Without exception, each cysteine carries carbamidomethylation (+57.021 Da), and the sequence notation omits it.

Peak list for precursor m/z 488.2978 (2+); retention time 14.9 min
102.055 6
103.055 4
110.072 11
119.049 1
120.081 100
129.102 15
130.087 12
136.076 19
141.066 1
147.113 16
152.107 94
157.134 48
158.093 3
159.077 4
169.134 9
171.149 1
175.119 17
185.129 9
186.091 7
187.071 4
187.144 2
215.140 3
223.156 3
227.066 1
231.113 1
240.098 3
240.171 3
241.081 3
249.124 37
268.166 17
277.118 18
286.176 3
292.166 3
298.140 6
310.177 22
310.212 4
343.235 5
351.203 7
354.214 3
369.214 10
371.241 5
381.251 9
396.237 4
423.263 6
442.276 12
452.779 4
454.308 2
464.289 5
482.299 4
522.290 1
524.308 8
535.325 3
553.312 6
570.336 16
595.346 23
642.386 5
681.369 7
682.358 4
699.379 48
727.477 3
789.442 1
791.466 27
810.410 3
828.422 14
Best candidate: ALK[Crotonyl]ATIYK
Chance of being right: 0.99
Formula: C47H78N10O12
Monoisotopic mass: 974.5801 Da
Error: +1.0 ppm
Share of listed intensity explained: 35%
Backbone bonds with an ion: 7 of 7
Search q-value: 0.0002
Protein match: Uncharacterized protein YaeQ (yaeQ, P0AA97)
Position in protein: 2-9
Taxon: Escherichia coli
Precursor neutral mass: 974.581 Da
Residues whose order the peaks leave open: none
Identified fragments:
102.055 6 ?
103.055 4 ?
110.072 11 ?
119.049 1 ?
120.081 100 ?
129.102 15 y1-H2O
130.087 12 y1-NH3
136.076 19 imm. Y
141.066 1 ?
147.113 16 y1
152.107 94 ?
157.134 48 a2
158.093 3 ?
159.077 4 ?
169.134 9 ?
171.149 1 ?
175.119 17 ?
185.129 9 b2
186.091 7 ?
187.071 4 ?
187.144 2 ?
215.140 3 ?
223.156 3 ?
227.066 1 ?
231.113 1 ?
240.098 3 ?
240.171 3 ?
241.081 3 ?
249.124 37 ?
268.166 17 b5-H2O++
277.118 18 ?
286.176 3 internal-ATI
292.166 3 y2-H2O
298.140 6 ?
310.177 22 y2
310.212 4 ?
343.235 5 ?
351.203 7 internal-K[Crotonyl]AT-H2O
354.214 3 ?
369.214 10 internal-K[Crotonyl]AT
371.241 5 ?
381.251 9 b3
396.237 4 y6++
423.263 6 y3
442.276 12 ?
452.779 4 y7++
454.308 2 ?
464.289 5 ?
482.299 4 internal-LK[Crotonyl]AT
522.290 1 ?
524.308 8 y4
535.325 3 b5-H2O
553.312 6 ?
570.336 16 ?
595.346 23 y5
642.386 5 ?
681.369 7 ?
682.358 4 ?
699.379 48 ?
727.477 3 ?
789.442 1 ?
791.466 27 y6
810.410 3 ?
828.422 14 ?

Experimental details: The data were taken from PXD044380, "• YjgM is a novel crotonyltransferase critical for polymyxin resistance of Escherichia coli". Sample organism: Escherichia coli. Conditions of this sample: material: whole-cell protein; genotype: wild type; extract: crotonyl-lysine peptide enrichment. The protease used was trypsin. MS/MS on Q Exactive, fragmentation by HCD.